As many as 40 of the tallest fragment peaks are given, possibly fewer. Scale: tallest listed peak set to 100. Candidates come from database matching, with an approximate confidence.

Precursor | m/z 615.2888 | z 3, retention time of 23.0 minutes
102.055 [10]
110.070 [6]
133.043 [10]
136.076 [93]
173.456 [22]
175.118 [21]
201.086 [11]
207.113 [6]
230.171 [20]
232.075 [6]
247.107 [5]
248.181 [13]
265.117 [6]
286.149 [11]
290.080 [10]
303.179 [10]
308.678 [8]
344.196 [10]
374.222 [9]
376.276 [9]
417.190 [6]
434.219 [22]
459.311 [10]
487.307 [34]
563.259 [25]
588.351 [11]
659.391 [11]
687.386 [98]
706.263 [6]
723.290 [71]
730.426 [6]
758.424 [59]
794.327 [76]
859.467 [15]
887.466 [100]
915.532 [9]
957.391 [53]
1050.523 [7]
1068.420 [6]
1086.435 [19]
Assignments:
102.055  imm E
133.043  imm C(cam)
136.076  imm Y
175.118  y1
201.086  internal-EA
230.171  tag ion
232.075  internal-AC(+57.02)
286.149  y2-17
290.080  internal-C(+57.02)E
303.179  y2
374.222  b2
417.190  y3-17
434.219  y3
459.311  a3
487.307  b3
563.259  y4
659.391  a5
687.386  b5
706.263  y5-17
723.290  y5
730.426  a6
758.424  b6
794.327  y6
859.467  a7
887.466  b7
957.391  y7
1050.523  b8
1068.420  y8-18
1086.435  y8
Peptide: (+229.16)-SGIEAAEYAC(+57.02)EMQR (almost certain, 99%)
Precursor error: +0.1 ppm | Intensity explained: 89% | Cleavages seen: 11 of 13 | Protein match: Glutamyl-tRNA(Gln) amidotransferase subunit B, chloroplastic/mitochondrial (GATB, Q9FV81) | Protein positions: 232-245 | Organism: Arabidopsis thaliana | Observed mass: 1842.845 Da

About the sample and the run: Taxonomy: Arabidopsis thaliana. The sample: material: seedling. The peptides result from digestion with trypsin. Spectra were acquired by HCD fragmentation; the instrument was Q Exactive.